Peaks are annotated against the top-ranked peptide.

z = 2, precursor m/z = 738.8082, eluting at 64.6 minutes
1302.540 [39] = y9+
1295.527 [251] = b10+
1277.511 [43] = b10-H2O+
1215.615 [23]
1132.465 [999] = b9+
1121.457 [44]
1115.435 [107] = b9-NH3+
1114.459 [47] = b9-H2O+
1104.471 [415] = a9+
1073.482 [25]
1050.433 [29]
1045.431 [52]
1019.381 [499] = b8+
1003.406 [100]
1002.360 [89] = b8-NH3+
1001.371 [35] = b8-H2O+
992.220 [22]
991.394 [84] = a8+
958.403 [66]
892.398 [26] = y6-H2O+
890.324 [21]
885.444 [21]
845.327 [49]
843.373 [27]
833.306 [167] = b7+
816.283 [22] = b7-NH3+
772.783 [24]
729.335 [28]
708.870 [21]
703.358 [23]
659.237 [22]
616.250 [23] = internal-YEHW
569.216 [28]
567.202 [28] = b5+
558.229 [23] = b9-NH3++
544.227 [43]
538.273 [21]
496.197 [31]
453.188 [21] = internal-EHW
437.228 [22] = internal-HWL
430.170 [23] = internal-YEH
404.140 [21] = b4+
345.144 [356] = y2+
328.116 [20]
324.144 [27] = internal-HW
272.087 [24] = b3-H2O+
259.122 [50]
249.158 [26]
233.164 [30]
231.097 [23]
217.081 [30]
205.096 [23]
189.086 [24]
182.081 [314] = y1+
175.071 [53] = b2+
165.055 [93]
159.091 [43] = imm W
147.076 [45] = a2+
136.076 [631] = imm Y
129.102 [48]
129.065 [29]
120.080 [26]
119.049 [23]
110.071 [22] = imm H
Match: SSDNYEHWLYY (near certain)
Chemical formula: C69H85N15O22 | Theoretical neutral mass: 1475.5994 Da | Precursor mass error: +1.7 ppm | Cleavages seen: 7 of 10 | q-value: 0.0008 | Source protein: Scm-like with four MBT domains protein 1 (SFMBT1, Q9UHJ3) | Location: 201-211 | Organism: Homo sapiens | Neutral mass: 1475.602 Da

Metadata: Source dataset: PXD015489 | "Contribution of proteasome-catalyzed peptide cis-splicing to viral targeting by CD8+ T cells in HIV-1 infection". In terms of species, the sample is from Homo sapiens. Sample conditions: strain: C8166; material: T cell line cells; treatment: uninfected; extract: HLA class I-bound peptides (W6/32 immunoprecipitation). Undigested sample; no protease applied. Acquisition was done on Orbitrap Fusion Lumos.